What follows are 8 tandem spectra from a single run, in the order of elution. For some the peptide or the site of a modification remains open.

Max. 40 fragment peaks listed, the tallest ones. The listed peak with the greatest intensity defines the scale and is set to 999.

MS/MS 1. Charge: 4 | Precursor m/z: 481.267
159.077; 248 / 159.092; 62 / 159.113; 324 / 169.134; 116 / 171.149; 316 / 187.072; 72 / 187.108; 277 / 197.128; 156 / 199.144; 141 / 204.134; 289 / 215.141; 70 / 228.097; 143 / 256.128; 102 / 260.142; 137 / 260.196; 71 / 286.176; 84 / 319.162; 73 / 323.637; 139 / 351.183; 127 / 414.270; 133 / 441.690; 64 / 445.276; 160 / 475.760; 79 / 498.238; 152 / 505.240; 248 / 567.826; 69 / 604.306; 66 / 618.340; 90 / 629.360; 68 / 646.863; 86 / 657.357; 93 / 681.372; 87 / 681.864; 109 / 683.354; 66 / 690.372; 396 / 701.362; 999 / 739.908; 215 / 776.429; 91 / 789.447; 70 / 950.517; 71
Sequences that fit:
1. ASSVVVSGTALHRPN(deam)GQIK (secure)
Labelled peaks:
b2: 159.077
b3-H2O: 228.097
y2: 260.196
int SVV: 286.176
y4: 445.276
y8^2: 475.760
y10^2: 567.826
y11^2: 618.340
y12^2: 646.863
y6: 657.357
y13-H2O^2: 681.372
y13-NH3^2: 681.864
y13^2: 690.372
y14^2: 739.908
y15^2: 789.447
y8: 950.517

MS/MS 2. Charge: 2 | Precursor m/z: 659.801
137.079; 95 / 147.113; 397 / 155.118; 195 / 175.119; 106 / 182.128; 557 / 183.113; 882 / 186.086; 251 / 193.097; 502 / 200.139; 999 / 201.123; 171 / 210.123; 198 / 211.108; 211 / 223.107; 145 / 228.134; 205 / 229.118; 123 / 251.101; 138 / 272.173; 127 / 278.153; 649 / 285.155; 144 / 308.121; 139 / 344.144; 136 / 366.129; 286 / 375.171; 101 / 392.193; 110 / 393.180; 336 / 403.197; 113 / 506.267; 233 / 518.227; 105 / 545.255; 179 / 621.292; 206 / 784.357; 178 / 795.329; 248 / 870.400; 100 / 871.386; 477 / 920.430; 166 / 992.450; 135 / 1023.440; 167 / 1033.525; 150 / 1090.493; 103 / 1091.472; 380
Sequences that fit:
1. QVGYSYDIN(deam)MK (secure)
Labelled peaks:
y1: 147.113
a2: 200.139
int DI-CO: 201.123
b2-H2O: 210.123
b2-NH3: 211.108
int YS-CO: 223.107
b2: 228.134
int DI: 229.118
int YS: 251.101
y2: 278.153
b3: 285.155
int DIN(deam): 344.144
int SYD: 366.129
y3-H2O: 375.171
y3: 393.180
y4: 506.267
b5-NH3: 518.227
y5: 621.292
y6: 784.357
b7-H2O: 795.329
y7: 871.386
b9-H2O: 1023.440
y9: 1091.472

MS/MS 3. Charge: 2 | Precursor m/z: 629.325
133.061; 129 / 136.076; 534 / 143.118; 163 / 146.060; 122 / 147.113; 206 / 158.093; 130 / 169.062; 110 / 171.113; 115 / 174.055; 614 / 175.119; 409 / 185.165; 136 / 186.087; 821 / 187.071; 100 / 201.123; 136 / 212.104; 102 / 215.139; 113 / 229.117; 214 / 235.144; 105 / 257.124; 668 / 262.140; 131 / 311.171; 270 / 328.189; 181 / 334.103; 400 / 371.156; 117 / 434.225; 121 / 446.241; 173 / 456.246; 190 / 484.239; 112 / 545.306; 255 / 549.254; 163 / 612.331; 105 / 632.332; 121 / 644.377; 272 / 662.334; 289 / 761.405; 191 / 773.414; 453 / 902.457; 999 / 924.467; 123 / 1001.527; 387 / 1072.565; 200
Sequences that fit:
1. ANAVQ(deam)EVVEAAR (secure)
Labelled peaks:
int AV-CO: 143.118
a2: 158.093
b2-NH3: 169.062
int AV: 171.113
y1: 175.119
b2: 186.087
int VQ(deam)-CO: 201.123
int VQ(deam): 229.117
b3: 257.124
int EVV: 328.189
y5: 545.306
y6: 644.377
y7: 773.414
y8: 902.457
y9: 1001.527
y10: 1072.565

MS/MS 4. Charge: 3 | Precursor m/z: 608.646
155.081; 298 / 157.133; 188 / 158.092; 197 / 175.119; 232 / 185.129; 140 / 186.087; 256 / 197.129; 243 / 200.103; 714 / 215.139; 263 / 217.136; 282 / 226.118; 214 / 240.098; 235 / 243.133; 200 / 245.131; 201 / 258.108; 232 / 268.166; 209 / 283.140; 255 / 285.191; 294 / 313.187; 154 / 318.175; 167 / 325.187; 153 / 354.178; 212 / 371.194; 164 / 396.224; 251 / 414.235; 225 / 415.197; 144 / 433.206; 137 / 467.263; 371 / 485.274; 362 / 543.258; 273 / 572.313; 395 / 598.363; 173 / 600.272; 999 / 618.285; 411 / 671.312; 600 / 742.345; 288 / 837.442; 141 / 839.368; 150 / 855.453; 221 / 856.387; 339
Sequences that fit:
1. AGALTAIEQINAAGGAN(-nh3)GNK (favoured)
2. AGALTAIEQINAAGGANGN(-nh3)K (outside chance)
Localization is not certain.
Labelled peaks for the first candidate:
int AL-CO: 157.133
int NA-CO: 158.092
int AL: 185.129
int NA: 186.087
int LT-H2O: 197.129
b3: 200.103
int LT: 215.139
int EQ-H2O: 240.098
int IE: 243.133
int EQ: 258.108
a4: 285.191
b4: 313.187
y3: 318.175
int IEQ: 371.194
b5-H2O: 396.224
b5: 414.235
y4: 415.197
b6-H2O: 467.263
b6: 485.274
y6: 543.258
b7: 598.363
y7: 600.272
y8: 671.312
y9: 742.345
b9-H2O: 837.442
y10-NH3: 839.368
b9: 855.453
y10: 856.387

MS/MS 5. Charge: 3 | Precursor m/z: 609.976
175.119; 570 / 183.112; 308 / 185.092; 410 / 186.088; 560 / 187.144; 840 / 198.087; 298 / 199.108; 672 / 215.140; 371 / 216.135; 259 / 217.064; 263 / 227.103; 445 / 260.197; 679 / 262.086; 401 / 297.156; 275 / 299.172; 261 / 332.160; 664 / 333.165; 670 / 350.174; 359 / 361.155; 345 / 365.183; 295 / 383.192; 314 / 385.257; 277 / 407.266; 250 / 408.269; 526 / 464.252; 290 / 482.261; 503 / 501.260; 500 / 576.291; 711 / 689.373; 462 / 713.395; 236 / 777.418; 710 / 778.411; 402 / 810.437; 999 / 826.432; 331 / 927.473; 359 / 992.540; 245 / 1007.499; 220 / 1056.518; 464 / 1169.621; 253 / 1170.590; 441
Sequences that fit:
1. M(ox)NVGQILETHLGW(ox)AAR (favoured)
Labelled peaks:
y1: 175.119
b2-CH4SO: 198.087
b2: 262.086
b3-CH4SO: 297.156
int GQI: 299.172
a3: 333.165
b3: 361.155
y8^2: 464.252
y4-H2O: 501.260
y5: 576.291
y6: 689.373
y7: 826.432
y8: 927.473
y9: 1056.518
y10: 1169.621

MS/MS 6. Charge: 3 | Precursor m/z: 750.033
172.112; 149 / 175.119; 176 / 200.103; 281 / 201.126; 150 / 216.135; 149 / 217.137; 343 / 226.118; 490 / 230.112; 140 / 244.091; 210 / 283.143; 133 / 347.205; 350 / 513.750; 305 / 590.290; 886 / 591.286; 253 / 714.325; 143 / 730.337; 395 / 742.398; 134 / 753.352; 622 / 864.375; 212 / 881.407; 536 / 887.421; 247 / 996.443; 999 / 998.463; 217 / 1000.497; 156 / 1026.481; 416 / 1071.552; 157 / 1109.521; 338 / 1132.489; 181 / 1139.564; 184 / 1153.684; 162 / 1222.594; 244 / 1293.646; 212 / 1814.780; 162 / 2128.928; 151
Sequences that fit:
1. SKNN(deam)GIDPQALIDQYGADTAR (favoured)
2. SKN(deam)NGIDPQALIDQYGADTAR (outside chance)
Localization is not certain.
Labelled peaks for the first candidate:
y1: 175.119
int QA: 200.103
b2: 216.135
int PQ: 226.118
int DQ: 244.091
y3: 347.205
b10^2: 513.750
y6: 590.290
b7: 730.337
y7: 753.352
y8-NH3: 864.375
y8: 881.407
y9: 996.443
b10: 1026.481
y10: 1109.521
b11: 1139.564
y11: 1222.594
y12: 1293.646

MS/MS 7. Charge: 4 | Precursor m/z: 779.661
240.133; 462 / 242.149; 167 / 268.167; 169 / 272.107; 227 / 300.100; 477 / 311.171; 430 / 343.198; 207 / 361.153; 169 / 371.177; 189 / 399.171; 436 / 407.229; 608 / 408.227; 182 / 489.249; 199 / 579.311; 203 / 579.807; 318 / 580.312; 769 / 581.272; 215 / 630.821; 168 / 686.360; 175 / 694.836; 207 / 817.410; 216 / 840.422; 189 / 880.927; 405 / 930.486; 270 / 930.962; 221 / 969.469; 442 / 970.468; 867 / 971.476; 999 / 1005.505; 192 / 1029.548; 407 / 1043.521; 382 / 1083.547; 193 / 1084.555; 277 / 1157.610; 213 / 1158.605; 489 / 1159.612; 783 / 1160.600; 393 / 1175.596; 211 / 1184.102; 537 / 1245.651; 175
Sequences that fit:
1. AAPAPAAAKPALPQ(deam)VSAQVDFAALGDRPEER (favoured)
2. AAPAPAAAKPALPQVSAQ(deam)VDFAALGDRPEER (outside chance)
Localization is not certain.
Labelled peaks for the first candidate:
b3: 240.133
int ALG: 242.149
b4: 311.171
b5: 408.227
y11^2: 630.821
y5: 686.360
y16^2: 880.927
y8: 971.476
y19^2: 1043.521
y22-NH3^2: 1175.596
y22^2: 1184.102

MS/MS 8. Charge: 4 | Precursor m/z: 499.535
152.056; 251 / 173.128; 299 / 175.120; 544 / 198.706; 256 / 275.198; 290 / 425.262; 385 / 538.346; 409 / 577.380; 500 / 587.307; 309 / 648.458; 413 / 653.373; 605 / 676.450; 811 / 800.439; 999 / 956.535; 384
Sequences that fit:
1. LPRPLVFTN(deam)GVFDILHR (probable)
Labelled peaks:
y1: 175.120
y3: 425.262
y4: 538.346
b5: 577.380
a6: 648.458
y5: 653.373
b6: 676.450
y6: 800.439
y8: 956.535

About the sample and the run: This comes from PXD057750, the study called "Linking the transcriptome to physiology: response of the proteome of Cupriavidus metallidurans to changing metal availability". Biological source: Cupriavidus metallidurans CH34. Cleavage enzyme: trypsin. The spectra come from Orbitrap Exploris 480, and fragmentation was by HCD.